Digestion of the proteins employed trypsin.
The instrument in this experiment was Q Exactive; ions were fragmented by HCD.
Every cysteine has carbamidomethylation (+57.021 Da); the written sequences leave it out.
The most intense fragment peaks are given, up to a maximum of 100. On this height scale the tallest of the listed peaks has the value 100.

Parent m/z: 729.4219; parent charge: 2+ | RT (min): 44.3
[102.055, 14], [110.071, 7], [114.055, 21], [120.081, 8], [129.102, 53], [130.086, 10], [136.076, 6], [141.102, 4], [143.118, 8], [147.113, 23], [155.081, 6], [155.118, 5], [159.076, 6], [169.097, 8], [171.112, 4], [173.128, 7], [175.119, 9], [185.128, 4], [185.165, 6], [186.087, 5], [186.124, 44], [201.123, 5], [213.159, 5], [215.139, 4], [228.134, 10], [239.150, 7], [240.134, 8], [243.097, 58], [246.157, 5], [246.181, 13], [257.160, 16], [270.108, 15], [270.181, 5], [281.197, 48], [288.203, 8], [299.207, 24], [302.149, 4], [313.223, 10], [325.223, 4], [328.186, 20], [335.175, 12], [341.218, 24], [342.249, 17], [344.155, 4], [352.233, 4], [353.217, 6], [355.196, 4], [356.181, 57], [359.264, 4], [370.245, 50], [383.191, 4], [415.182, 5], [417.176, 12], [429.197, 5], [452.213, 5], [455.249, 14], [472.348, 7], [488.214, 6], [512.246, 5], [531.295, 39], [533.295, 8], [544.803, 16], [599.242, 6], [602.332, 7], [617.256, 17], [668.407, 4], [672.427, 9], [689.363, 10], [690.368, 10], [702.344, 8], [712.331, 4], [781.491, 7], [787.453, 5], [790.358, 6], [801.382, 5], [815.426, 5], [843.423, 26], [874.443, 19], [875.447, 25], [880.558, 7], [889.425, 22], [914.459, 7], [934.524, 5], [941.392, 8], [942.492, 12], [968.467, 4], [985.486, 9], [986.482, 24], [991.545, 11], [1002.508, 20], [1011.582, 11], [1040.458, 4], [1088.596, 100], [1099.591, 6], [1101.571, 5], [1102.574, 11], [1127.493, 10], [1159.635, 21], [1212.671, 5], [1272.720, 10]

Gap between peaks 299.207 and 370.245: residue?
gap=71.038; residue=alanine (A); residue mass=71.037

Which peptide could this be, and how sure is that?
GKLAPGFDAELIVK
Confidence in the match: secure, 99%

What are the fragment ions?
[(1088.596, "y10"), (129.102, "y1-18"), (370.245, "b4"), (281.197, "b3-18"), (186.124, "b2"), (299.207, "b3"), (147.113, "y1"), (1159.635, "y11"), (342.249, "a4"), (617.256, "internal PGFDAE"), (544.803, "y10^2"), (102.055, "imm(E)"), (246.181, "y2"), (417.176, "internal PGFD"), (991.545, "y9"), (1272.720, "y12"), (130.086, "y1-17"), (313.223, "internal KLA"), (672.427, "y6"), (169.097, "b2-17"), (120.081, "imm(F)"), (472.348, "y4"), (488.214, "internal PGFDA"), (353.217, "b4-17"), (1212.671, "b12"), (934.524, "y8"), (429.197, "internal DAEL"), (787.453, "y7"), (359.264, "y3"), (352.233, "b4-18"), (302.149, "internal PGF")]

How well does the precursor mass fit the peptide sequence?
The theoretical value, m/z 729.4218, yields a relative error of +0.2 ppm.

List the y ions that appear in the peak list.
y1, y2, y3, y4, y6, y7, y8, y9, y10, y11 and y12.

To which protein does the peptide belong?
Peptidyl-prolyl cis-trans isomerase FKBP9 (FKBP9, O95302), residues 526 to 539; the same sequence is also encoded elsewhere (other genes: 1).

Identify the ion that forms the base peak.
m/z 1088.596, ion y10, the last 10 residues (PGFDAELIVK), charge 1+.